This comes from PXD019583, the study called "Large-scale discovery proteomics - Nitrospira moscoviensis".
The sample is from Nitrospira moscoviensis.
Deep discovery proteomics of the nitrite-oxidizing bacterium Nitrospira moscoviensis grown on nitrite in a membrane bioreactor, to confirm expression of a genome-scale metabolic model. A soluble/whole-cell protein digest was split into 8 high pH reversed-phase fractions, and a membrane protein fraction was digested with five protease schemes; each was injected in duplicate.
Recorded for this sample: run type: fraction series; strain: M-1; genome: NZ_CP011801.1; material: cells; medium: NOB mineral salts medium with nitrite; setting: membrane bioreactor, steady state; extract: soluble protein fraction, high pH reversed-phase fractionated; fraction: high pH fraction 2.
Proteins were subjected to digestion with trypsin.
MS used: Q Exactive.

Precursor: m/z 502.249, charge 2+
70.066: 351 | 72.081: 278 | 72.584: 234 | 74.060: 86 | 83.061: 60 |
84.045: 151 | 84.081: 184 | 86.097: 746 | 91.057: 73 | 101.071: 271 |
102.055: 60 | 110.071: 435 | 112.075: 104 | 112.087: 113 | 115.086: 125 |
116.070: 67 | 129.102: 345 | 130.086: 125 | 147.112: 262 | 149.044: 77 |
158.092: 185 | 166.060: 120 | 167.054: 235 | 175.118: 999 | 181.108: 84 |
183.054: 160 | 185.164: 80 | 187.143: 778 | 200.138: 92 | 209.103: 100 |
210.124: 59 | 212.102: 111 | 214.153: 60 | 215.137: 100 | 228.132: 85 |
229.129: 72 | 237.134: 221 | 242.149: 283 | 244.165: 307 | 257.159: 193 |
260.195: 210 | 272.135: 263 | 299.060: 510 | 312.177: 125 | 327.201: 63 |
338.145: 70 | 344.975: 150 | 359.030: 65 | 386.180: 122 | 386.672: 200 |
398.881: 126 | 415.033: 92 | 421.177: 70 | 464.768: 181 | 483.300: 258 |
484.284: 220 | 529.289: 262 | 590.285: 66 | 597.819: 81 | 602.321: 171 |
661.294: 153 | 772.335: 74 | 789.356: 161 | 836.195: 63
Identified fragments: y1 (175.118) | y2 (312.177) | y5 (661.294) | y6 (789.356) | b2 (215.137) | y1-NH3 (158.092) | y6-NH3 (772.335) | y6-H2O++ (386.180) | y6-NH3++ (386.672) | a1 (74.060) | a2 (187.143) | immonium E-H2O (84.045) | immonium L/I (86.097) | immonium Q (101.071) | immonium E (102.055) | immonium H (110.071) | immonium R-NH3 (112.087)
Assignment: TIQGYEHR - high, 95%
Mods: none | Elemental formula: C43H66N14O14 | Calculated mass: 1002.4883 Da | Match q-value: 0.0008 | Protein: Plastocyanin-like domain-containing protein (NITMOv2_4529, A0A0K2GIY6) | Measured neutral mass: 1002.483 Da